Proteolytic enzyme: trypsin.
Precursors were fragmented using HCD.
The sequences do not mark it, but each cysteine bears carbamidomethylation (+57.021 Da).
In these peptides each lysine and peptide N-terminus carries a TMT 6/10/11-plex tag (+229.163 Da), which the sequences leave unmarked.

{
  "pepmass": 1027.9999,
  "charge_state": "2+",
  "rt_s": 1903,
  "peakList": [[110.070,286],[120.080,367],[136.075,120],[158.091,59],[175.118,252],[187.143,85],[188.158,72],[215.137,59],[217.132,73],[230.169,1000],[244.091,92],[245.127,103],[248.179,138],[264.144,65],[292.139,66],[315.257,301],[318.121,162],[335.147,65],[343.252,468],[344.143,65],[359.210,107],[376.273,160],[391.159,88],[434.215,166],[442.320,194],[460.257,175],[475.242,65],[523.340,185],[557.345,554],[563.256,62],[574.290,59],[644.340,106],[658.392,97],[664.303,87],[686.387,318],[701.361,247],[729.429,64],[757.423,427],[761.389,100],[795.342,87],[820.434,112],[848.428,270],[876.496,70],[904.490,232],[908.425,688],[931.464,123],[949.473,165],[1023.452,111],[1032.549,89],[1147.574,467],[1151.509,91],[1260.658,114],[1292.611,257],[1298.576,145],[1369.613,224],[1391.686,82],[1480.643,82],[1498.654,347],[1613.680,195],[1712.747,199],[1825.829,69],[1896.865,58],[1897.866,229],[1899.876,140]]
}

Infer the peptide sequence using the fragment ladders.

The precursor appears at m/z 1027.9999 with charge 2+; its neutral mass is 2053.985 Da.

y series, C-terminal end first, starting from the mass of water plus a proton (19.018):
y1 175.118: +156.100 = R
y2 335.147: +160.029 = C(+57.02)
y3 434.215: +99.068 = V
y4 563.256: +129.041 = E
y5 664.303: +101.047 = T
y6 795.342: +131.039 = M
y7 908.425: +113.083 = L/I
y8 1023.452: +115.027 = D
y9 1151.509: +128.057 = Q
y10 1298.576: +147.067 = F
y11 1369.613: +71.037 = A
y12 1498.654: +129.041 = E
y13 1613.680: +115.026 = D
y14 1712.747: +99.067 = V
Gap between the last y ion and the whole peptide (MH+): 342.25 = L/I with the terminal +229.16

b series (read from the N-terminus; start 1.007, a proton):
b1 343.252: +342.245 = L/I with the terminal +229.16
b2 442.320: +99.068 = V
b3 557.345: +115.025 = D
b4 686.387: +129.042 = E
b5 757.423: +71.036 = A
b6 904.490: +147.067 = F
b7 1032.549: +128.059 = Q
b8 1147.574: +115.025 = D
b9 1260.658: +113.084 = L/I
b10 1391.686: +131.028 = M

The sequence assigned to this spectrum is LVDEAFQDLMTEVCR, and its computed mass is 2054.002 Da. Caveat: nothing in these steps tells L from I.

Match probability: 99%
Peak identities: imm. F = 120.080, y1-17 = 158.091, y1 = 175.118, intact tag = 230.169, internal QD = 244.091, a1 = 315.257, y2-17 = 318.121, y2 = 335.147, b1 = 343.252, internal VDE = 344.143, internal FQD = 391.159, y3 = 434.215, b2 = 442.320, b3 = 557.345, y4 = 563.256, a4 = 658.392, y5 = 664.303, b4 = 686.387, a5 = 729.429, b5 = 757.423, y6 = 795.342, a6 = 876.496, b6 = 904.490, y7 = 908.425, y8 = 1023.452, b7 = 1032.549, b8 = 1147.574, y9 = 1151.509, b9 = 1260.658, y10 = 1298.576, y11 = 1369.613, b10 = 1391.686, y12-18 = 1480.643, y12 = 1498.654, y13 = 1613.680, y14 = 1712.747